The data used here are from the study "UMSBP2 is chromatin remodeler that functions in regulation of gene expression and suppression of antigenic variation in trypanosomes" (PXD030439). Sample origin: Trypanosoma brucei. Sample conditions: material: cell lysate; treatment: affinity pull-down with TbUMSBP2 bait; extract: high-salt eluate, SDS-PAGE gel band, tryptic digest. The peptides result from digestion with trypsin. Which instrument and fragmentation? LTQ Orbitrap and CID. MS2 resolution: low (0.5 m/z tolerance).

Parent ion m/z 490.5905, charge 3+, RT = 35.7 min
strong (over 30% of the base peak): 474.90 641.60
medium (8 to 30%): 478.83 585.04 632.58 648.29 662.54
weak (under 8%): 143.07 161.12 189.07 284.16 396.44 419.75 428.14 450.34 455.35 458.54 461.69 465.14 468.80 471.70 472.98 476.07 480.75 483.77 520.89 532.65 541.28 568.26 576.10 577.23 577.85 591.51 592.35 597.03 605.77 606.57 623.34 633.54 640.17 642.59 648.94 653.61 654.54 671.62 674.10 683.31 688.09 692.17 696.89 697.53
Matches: no peptide assigned